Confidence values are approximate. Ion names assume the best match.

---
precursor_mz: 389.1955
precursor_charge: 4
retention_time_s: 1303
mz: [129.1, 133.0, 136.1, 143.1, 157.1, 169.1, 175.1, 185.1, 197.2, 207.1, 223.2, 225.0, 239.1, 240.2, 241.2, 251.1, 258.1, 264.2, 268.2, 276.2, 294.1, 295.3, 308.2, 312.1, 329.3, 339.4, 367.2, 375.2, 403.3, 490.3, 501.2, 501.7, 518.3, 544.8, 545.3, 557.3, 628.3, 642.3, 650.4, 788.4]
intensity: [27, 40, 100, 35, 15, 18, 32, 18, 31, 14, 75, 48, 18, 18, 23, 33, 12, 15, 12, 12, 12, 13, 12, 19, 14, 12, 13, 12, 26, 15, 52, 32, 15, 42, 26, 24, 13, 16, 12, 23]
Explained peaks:
ion	m/z
y1	175.1
y7++	403.3
y9++	501.2
y10++	544.8
b2	129.1
b4	329.3
b7	650.4
b8++	375.2
y1-H2O	157.1
y5-NH3	557.3
y6-NH3	628.3
Top hit: AGLSHSPVC[+57.0215]AGGRER
Reliability: confident, 99%
Modified residues: carbamidomethylation on C9
Molecular formula: C62H104N24O21S
Calculated monoisotopic mass: 1552.7529 Da
Error: +0.0 ppm
Taxon: Chlamydomonas reinhardtii
Neutral mass: 1552.753 Da
Residues whose order the peaks leave open: A1-G2, L3-S4, C9-E14

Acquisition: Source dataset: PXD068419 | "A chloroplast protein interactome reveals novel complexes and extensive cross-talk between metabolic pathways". The sample was sourced from Chlamydomonas reinhardtii. Affinity purification-mass spectrometry of Venus-3xFLAG-tagged chloroplast proteins in Chlamydomonas reinhardtii was used to map chloroplast protein-protein interactions. Each tagged bait line was purified twice from independently grown cultures, and co-purifying proteins were identified by LC-MS/MS. Conditions of this sample: material: cells; genotype: expressing Venus-3xFLAG-tagged chloroplast protein; treatment: anti-FLAG affinity purification; medium: TP medium, air bubbling, 150 umol photons m-2 s-1 light; extract: FLAG pull-down eluate, in-gel tryptic digest. The peptides come from proteins digested with trypsin. What were the spectra measured on? Orbitrap Fusion Lumos. Expect fragment mass errors of up to 0.5 m/z.